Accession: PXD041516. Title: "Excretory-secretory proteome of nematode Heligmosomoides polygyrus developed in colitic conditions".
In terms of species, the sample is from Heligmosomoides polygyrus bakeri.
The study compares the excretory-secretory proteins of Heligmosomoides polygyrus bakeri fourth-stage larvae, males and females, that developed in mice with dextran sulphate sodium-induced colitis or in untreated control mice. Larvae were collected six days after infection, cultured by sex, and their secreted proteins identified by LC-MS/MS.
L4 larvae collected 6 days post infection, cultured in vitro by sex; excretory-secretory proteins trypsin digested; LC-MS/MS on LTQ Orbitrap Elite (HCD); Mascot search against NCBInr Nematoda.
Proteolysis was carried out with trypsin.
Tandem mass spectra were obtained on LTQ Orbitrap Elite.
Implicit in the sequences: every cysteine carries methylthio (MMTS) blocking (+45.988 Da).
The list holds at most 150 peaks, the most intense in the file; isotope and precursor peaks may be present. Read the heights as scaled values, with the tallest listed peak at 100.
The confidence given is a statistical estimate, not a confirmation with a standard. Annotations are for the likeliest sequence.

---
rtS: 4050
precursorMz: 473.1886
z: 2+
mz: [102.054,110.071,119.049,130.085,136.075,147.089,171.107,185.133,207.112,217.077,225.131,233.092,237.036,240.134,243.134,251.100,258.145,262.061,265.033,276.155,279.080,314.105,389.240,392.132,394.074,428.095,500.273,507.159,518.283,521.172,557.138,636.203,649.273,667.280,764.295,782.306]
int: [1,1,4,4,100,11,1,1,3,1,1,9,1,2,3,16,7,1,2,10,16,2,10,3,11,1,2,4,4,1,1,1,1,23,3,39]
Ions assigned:
mz,ion
276.155,y2
389.240,y3
518.283,y4
667.280,y5
782.306,y6
428.095,b3
557.138,b4
130.085,y1-NH3
258.145,y2-H2O
500.273,y4-H2O
649.273,y5-H2O
764.295,y6-H2O
251.100,a2
237.036,int. DC-CO
243.134,int. EL
265.033,int. DC
392.132,int. CEL
394.074,int. DCE
507.159,int. DCEL
521.172,int. CELE
102.054,imm(E)
136.075,imm(Y)
Proposed sequence: YDCELEK (very strong, 99%)
Formula: C39H60N8O15S2
Theoretical neutral mass: 944.3620 Da
Precursor mass error: +0.7 ppm
Intensity explained: 83%
Backbone bonds with an ion: 5 of 6
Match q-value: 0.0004
Neutral mass: 944.363 Da
Stretches of unproven order: E6-K7